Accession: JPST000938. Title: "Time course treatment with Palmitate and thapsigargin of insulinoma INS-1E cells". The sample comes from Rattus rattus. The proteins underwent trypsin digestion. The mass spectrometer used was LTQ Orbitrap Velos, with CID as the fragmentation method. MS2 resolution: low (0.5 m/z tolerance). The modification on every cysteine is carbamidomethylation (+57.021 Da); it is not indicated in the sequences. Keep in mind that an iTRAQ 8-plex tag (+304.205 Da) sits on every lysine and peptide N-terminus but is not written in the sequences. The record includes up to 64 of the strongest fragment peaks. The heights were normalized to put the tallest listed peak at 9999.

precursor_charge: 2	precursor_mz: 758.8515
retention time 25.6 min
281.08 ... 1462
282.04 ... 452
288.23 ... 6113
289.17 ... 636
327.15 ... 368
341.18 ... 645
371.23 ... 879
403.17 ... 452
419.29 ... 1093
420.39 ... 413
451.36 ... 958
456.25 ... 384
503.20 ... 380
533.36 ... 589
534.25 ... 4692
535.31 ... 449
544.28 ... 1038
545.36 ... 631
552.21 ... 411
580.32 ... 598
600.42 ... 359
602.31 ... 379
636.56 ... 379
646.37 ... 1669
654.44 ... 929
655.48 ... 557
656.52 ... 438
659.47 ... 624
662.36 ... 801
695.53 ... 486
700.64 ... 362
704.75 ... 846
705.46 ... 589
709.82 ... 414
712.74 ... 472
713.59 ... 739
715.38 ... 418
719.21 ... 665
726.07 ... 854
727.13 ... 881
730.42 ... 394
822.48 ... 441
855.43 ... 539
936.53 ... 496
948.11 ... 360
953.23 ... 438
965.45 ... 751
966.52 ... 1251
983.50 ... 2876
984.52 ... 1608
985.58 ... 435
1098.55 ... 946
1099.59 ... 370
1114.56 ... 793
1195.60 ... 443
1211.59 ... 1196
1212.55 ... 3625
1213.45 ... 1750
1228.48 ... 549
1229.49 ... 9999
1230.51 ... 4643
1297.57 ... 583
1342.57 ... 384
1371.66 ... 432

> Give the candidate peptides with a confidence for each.
NDQCYEDIR
Match probability: 99%

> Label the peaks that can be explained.
288.23: y2+
403.17: y3+
419.29: b1+
420.39: b1+ 13C
534.25: b2+
535.31: b2+ 13C
662.36: b3+
822.48: b4+
855.43: y6+
965.45: y7-H2O+
966.52: y7-NH3+
983.50: y7+
984.52: y7+ 13C
1098.55: y8+
1099.59: y8+ 13C
1114.56: b6+
1211.59: b7-H2O+
1212.55: b7-NH3+
1213.45: b7-NH3+ 13C
1229.49: b7+
1230.51: b7+ 13C
1342.57: b8+

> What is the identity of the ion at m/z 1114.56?
The signal at m/z 1114.56 is annotated b6+: the first 6 residues (NDQCYE), charge 1+.